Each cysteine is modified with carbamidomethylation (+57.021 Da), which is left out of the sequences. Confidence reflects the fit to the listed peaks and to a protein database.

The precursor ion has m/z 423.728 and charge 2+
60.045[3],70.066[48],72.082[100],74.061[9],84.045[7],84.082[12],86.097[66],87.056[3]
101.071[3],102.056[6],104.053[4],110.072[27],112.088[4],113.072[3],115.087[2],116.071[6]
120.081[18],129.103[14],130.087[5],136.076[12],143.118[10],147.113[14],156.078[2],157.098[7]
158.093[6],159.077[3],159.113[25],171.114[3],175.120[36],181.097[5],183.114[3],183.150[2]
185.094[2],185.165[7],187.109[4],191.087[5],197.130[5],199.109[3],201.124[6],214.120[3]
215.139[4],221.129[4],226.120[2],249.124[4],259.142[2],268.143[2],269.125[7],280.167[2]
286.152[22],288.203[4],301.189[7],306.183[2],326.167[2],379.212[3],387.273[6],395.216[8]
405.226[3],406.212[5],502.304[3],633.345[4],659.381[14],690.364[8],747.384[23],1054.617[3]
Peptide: VGGMDVLR
Confidence: very high
Other candidates: n/a
Modified residues: none; Intensity explained: 44%; Backbone bonds with an ion: 7 of 7; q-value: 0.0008; Source protein: 1-deoxy-D-xylulose-5-phosphate synthase (dxs2, A0ABY3YX40); Residues: 487-494; Organism: Streptomyces rimosus; Order not shown by the fragments: none
What each peak is: imm V 72.082, imm L/I 86.097, imm M 104.053, imm R-NH3 112.088, a2 129.103, b2 157.098, y1-NH3 158.093, y1 175.120, b3 214.120, y2 288.203, y3 387.273, y4 502.304, y5 633.345, y6 690.364, y7 747.384

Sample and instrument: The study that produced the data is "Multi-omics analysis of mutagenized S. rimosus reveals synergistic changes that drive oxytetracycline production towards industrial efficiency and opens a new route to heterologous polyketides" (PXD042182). Sample organism: Streptomyces rimosus subsp. rimosus. Sample conditions: material: cells. Enzyme: trypsin. Which instrument? Q Exactive HF. The peak lists were processed by MaxQuant, which moves fragments of known charge to their 1+ m/z.